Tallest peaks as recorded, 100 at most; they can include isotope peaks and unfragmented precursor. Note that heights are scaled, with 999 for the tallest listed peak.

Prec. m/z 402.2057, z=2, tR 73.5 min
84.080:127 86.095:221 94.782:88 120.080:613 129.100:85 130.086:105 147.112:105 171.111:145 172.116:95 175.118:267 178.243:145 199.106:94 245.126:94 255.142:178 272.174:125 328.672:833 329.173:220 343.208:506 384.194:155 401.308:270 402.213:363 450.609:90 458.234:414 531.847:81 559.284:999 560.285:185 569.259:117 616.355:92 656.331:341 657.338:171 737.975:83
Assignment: FPTDAPR
ID confidence: almost certain, 99%
Alternative assignments: -
PTMs: none
Formula: C36H54N10O11
Monoisotopic mass: 802.3974 Da
Precursor error: -0.6 ppm
Share of listed intensity explained: 70%
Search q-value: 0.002
Order not fixed by the main ion series: none
Explained peaks: [(175.12, "y(1)+ +R"), (272.17, "y(2)+ +P"), (343.21, "y(3)+ +A"), (458.23, "y(4)+ +D"), (559.28, "y(5)+ +T"), (656.33, "y(6)+ +P"), (328.67, "y(6)++"), (245.13, "b(2)+ +FP"), (255.14, "y(2)-NH3+"), (171.11, "int. PT-CO"), (199.11, "int. PT"), (120.08, "imm. F"), (329.17, "y(6)++ iso1"), (560.29, "y(5)+ iso1"), (657.34, "y(6)+ iso1")]

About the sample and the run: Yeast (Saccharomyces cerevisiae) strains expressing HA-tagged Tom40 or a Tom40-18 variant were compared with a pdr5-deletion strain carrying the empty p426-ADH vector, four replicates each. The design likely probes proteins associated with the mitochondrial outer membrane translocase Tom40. Recorded for this sample: organism: Saccharomyces cerevisiae. Protease: trypsin. Fragmentation was done with HCD.